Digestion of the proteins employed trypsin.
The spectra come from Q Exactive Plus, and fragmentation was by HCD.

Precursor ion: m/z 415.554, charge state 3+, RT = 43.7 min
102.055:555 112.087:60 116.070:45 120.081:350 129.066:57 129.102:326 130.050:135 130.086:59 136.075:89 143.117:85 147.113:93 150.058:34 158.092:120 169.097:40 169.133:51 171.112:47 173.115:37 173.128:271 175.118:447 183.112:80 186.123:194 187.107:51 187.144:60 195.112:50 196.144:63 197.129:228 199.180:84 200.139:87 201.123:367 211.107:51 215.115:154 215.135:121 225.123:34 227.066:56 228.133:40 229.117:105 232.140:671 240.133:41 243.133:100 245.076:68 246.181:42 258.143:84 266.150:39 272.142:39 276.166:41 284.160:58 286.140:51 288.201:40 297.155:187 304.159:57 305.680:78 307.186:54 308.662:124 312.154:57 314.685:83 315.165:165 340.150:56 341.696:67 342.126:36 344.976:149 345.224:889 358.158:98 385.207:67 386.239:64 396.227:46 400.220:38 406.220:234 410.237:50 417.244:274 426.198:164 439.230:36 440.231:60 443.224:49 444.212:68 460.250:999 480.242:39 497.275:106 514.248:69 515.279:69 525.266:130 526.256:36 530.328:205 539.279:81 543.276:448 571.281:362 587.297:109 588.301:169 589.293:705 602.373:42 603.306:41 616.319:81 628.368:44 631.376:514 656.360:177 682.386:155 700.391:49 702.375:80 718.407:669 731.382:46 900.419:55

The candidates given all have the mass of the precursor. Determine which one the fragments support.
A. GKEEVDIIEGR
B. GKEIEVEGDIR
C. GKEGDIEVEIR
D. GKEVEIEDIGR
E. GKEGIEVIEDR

Option D.

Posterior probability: 0.99
Labelled peaks: 175.118: y1 +R, 232.140: y2 +G, 345.224: y3 +I, 173.115: y3^2+, 460.250: y4 +D, 589.293: y5 +E, 702.375: y6 +I, 186.123: b2 +GK, 315.165: b3 +E, 543.276: b5 +VE, 272.142: b5^2+, 656.360: b6 +I, 158.092: y1-NH3, 215.115: y2-NH3, 443.224: y4-NH3, 571.281: y5-H2O, 169.097: b2-NH3, 297.155: b3-H2O, 396.227: b4-H2O, 525.266: b5-H2O, 515.279: a5, 628.368: a6, 143.117: internal IG-CO, 171.112: internal IG, 201.123: internal EV-CO, 211.107: internal EV-H2O, 225.123: internal EI-H2O, 227.066: internal ED-H2O, 229.117: internal EV, 240.133: internal KE-H2O, 243.133: internal EI, 245.076: internal ED, 258.143: internal KE, 286.140: internal DIG, 340.150: internal EVE-H2O, 358.158: internal EVE, 102.055: imm E, 112.087: imm R-NH3